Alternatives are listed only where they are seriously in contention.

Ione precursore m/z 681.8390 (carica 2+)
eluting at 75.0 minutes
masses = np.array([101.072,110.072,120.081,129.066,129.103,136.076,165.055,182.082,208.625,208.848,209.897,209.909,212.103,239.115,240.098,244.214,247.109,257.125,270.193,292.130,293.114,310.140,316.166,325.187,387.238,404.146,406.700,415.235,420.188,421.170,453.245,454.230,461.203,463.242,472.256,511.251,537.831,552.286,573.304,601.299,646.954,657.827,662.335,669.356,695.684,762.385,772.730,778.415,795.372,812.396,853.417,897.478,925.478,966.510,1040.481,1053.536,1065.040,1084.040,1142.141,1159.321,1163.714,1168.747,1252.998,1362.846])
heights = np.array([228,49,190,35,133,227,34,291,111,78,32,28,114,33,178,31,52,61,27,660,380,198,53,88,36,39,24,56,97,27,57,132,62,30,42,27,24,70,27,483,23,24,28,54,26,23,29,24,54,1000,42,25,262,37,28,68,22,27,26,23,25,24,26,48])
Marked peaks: 182.082 = y1, 310.140 = y2, 762.385 = y6, 316.166 = b3, 415.235 = b4, 472.256 = b5, 601.299 = b6, 812.396 = b8, 925.478 = b9, 1053.536 = b10, 292.130 = y2-H2O, 293.114 = y2-NH3, 420.188 = y3-H2O, 421.170 = y3-NH3, 795.372 = b8-NH3, 387.238 = a4, 573.304 = a6, 897.478 = a9, 212.103 = internal-PN, 257.125 = internal-QQ, 325.187 = internal-PNI, 453.245 = internal-PNIQ, 454.230 = internal-EPNI, 101.072 = imm Q, 120.081 = imm F, 136.076 = imm Y
Interpretation: FPAVGEPNIQQY - high, 99%
Molecular formula: C63H91N15O19
Intensity explained: 75%
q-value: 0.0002
Protein's organism: Homo sapiens

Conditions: Sampled organism(s): Homo sapiens. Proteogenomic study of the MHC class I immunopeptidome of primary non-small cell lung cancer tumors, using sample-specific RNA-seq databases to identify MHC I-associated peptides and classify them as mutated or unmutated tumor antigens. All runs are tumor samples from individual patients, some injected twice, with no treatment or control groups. Measurement was carried out with no protease digestion. Spectrometer: orbitrap.